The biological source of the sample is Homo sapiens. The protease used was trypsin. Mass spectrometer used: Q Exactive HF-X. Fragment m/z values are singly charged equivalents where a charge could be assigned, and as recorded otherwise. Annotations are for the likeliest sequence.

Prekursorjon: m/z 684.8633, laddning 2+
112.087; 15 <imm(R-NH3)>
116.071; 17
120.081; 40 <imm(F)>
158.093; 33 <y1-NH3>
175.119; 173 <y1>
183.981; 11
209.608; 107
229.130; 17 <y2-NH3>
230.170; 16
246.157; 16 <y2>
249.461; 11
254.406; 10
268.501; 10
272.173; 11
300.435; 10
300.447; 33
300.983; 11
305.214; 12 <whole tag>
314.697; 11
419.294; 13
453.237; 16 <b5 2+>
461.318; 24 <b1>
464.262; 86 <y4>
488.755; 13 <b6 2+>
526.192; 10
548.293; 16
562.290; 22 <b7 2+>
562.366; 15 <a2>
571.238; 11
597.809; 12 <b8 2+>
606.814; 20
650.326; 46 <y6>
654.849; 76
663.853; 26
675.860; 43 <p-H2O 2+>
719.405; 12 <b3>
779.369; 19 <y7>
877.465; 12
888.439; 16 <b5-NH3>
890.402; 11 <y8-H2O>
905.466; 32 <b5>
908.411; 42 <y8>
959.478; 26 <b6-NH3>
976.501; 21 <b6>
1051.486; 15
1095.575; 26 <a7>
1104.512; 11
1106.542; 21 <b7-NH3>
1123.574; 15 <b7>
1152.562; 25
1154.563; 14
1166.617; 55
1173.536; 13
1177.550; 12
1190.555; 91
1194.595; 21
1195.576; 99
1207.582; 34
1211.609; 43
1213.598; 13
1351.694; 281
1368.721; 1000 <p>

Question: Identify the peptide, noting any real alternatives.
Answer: [TMTpro]-REEGEAFAR (high, 99%)

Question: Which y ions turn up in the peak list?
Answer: y1, y2, y4, y6, y7 and y8.

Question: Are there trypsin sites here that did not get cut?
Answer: Uncut after R1; total 1.

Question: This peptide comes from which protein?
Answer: Ras-related protein Rab-2B (RAB2B, Q8WUD1), residues 131 to 139.